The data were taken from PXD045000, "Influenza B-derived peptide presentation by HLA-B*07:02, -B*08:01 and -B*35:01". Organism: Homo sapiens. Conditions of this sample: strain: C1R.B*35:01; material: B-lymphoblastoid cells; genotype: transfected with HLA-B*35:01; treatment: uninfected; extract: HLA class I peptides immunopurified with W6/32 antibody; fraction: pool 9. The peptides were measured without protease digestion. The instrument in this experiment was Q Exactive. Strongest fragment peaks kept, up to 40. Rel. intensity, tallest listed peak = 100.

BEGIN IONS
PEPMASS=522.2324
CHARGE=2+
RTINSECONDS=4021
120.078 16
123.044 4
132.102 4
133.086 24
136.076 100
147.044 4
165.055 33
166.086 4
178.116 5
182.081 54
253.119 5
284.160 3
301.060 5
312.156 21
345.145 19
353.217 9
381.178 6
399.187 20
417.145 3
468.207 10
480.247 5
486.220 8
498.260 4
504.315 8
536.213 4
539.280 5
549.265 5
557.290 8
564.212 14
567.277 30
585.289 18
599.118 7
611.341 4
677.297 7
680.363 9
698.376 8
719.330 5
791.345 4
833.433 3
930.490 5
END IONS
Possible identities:
1. DPM(ox)GFLNAY: confident, 99%
Molecular formula: C47H66N10O15S | Cleavages seen: 5 of 8 | Taxon: Homo sapiens | Residues the ladder does not order: D1-G4
Ions assigned:
136.076	imm(Y)
182.081	y1
564.212	b5
677.297	b6
480.247	y4
253.119	y2
791.345	b7
417.145	b4